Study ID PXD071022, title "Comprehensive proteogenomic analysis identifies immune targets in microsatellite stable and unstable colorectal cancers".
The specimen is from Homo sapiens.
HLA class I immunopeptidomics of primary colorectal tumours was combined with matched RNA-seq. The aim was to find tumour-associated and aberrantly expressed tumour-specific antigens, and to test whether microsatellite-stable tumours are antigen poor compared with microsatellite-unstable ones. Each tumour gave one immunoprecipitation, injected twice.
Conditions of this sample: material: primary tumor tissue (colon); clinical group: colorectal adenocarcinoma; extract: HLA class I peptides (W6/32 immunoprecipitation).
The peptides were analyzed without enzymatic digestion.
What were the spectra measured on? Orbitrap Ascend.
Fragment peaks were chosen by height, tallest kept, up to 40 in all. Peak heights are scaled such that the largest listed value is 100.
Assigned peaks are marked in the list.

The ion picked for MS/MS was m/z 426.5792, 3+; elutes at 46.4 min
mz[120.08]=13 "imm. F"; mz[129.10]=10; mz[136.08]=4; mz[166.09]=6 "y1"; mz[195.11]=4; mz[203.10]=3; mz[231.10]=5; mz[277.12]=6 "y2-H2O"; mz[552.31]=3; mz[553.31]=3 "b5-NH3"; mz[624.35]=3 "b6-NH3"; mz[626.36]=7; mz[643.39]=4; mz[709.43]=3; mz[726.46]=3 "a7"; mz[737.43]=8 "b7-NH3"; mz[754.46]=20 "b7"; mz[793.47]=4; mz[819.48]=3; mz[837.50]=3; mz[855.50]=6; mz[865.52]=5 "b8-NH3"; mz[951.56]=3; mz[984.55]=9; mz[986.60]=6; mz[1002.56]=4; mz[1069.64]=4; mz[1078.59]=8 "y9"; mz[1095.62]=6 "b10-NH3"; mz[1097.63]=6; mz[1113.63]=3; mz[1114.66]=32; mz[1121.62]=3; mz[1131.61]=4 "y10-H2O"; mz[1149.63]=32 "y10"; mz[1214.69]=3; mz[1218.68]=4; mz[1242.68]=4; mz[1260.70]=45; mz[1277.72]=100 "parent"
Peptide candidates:
1) KAVRDALKTEF: 90%
Molecular formula: C57H96N16O17 | Monoisotopic mass: 1276.7139 Da | Precursor mass error: +1.4 ppm | Source protein: ATP synthase F(1) complex subunit epsilon, mitochondrial (ATP5F1E, P56381) | Protein positions: 21-31 | Species: Homo sapiens | Observed mass: 1276.716 Da